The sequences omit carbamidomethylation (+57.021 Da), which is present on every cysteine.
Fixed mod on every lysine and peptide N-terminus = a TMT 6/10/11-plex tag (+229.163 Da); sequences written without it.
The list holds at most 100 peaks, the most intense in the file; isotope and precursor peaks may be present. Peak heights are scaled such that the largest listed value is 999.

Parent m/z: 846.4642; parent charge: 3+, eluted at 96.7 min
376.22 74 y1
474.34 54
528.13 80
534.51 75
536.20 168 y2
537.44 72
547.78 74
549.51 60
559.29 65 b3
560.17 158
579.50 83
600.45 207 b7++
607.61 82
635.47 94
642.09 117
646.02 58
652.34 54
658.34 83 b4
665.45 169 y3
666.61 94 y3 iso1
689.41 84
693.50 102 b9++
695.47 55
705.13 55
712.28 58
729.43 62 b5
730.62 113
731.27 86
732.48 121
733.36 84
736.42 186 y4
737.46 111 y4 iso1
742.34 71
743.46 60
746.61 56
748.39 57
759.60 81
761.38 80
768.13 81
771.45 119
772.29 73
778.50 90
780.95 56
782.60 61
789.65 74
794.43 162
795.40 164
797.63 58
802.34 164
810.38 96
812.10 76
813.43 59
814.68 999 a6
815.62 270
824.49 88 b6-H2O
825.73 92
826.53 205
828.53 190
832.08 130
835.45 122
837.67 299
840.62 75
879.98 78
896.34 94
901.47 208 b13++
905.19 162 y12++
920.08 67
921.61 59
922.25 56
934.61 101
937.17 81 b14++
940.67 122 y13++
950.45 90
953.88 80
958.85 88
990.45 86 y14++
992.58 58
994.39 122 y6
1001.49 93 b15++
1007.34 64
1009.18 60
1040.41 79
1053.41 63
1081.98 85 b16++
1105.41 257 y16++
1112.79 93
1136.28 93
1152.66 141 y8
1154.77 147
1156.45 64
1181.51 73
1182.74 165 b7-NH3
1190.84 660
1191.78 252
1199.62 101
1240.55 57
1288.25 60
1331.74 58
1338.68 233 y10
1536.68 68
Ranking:
- VTEVALKGEGTEEAECK: confident
Molecular formula: C100[13C]12H188N23[15N]3O37S | Mass error: +1.8 ppm | Matched intensity: 35% | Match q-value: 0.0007 | Species: Homo sapiens | Residues whose order the peaks leave open: T2-E3, L6-K7, G8-E9, G10-T11

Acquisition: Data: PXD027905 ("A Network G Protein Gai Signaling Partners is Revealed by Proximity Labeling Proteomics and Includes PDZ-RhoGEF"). The analysed material came from Homo sapiens. The digestion used trypsin. Peptides were fragmented with CID and the spectra were recorded on Orbitrap Fusion. MS2 resolution: low (0.5 m/z tolerance).